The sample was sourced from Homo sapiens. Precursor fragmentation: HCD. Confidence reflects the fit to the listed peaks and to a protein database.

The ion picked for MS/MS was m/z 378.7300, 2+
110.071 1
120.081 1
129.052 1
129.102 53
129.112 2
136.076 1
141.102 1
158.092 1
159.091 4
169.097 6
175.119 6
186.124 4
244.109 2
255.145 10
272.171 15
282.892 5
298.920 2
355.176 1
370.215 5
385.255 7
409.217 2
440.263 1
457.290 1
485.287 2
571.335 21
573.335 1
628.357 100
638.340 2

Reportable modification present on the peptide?
No, none to report.

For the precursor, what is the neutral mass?
The expression (m/z − 1.00728) × 2 evaluates to 755.445 Da.

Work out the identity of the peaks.
129.11 is imm(R), 158.09 is y1-NH3, 159.09 is imm(W), 169.10 is b2-NH3, 175.12 is y1, 186.12 is b2, 244.11 is int(GW), 255.15 is y2-NH3, 272.17 is y2, 355.18 is b3-NH3, 370.22 is p-NH3++, 385.26 is y3, 457.29 is a4, 485.29 is b4, 571.34 is y4, 628.36 is y5

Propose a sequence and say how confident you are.
1. KGWIPR (prob. 0.99)

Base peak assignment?
The m/z 628.357 peak is y5, meaning the last 5 residues (GWIPR), charge 1+.

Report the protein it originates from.
U11/U12 small nuclear ribonucleoprotein 35 kDa protein (SNRNP35, Q16560), residues 133 to 138 (other genes whose proteins hold it: 1).

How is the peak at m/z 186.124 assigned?
mz=186.124; ion=b2; description=the first 2 residues (KG), charge 1+